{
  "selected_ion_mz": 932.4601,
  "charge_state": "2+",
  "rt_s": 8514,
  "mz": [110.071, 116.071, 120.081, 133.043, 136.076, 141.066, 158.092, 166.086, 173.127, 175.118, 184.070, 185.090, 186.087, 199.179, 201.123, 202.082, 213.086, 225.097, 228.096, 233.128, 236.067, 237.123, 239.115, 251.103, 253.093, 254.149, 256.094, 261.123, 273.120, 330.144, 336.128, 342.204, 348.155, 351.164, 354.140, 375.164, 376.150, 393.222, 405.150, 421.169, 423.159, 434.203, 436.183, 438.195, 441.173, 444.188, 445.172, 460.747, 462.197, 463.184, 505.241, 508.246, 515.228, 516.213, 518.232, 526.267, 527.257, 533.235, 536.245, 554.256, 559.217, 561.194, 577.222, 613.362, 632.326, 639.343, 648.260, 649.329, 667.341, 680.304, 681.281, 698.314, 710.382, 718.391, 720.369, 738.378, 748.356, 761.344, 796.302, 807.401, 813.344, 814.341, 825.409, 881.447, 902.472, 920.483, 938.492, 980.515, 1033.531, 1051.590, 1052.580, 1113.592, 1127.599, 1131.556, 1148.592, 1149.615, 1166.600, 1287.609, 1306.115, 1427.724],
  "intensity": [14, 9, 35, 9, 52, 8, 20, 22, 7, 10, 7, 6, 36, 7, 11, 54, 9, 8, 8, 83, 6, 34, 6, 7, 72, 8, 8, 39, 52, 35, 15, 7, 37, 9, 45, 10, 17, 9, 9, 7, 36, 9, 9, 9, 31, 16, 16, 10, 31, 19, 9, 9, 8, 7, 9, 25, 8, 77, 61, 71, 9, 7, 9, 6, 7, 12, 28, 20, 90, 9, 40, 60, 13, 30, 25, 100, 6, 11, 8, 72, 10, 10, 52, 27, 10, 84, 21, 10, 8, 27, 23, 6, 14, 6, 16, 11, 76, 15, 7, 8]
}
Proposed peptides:
* DHTSLLASILDPYSNAF - 0.99
Mods: none; Formula: C84H126N20O28; Error: +0.3 ppm; Explained intensity: 80%; Cleavages seen: 15 of 16; Taxon: Mus musculus
Annotated peaks:
738.38	b7
667.34	b6
920.48	b9-H2O
233.13	int PY-CO
533.24	int PYSNA
1166.60	b11
253.09	b2
807.40	b8-H2O
554.26	b5
536.25	b5-H2O
698.31	y6
202.08	int SN
136.08	Y immonium
825.41	b8
273.12	int SNA
354.14	b3
681.28	y6-NH3
261.12	int PY
348.16	int PYS
186.09	int NA
423.16	b4-H2O
120.08	F immonium
330.14	int PYS-H2O
237.12	y2
462.20	int PYSN
441.17	b4
1051.59	b10
720.37	b7-H2O
166.09	y1
938.49	b9
158.09	int NA-CO
649.33	b6-H2O
463.18	int DPYS
376.15	int DPY
1148.59	b11-H2O
336.13	b3-H2O
110.07	H immonium
710.38	a7
639.34	a6
201.12	int SL
460.75	b9-H2O(2+)
814.34	y7+i
813.34	y7
351.16	y3
438.20	y4
213.09	int DP
436.18	int YSNA
680.30	y6-H2O
225.10	a2
796.30	y7-NH3
632.33	b12(2+)
251.10	int YS
173.13	int SL-CO
184.07	int SN-H2O
421.17	y4-NH3
342.20	int ILD
239.12	int HT
185.09	int DP-CO

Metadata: Material from Mus musculus was analysed. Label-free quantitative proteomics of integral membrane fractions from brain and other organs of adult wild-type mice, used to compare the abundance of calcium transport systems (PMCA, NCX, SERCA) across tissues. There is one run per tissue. Conditions of this sample: genotype: wild type; material: spleen; extract: integral membrane fraction (carbonate-extracted); time: adult. Enzyme used for proteolysis: trypsin.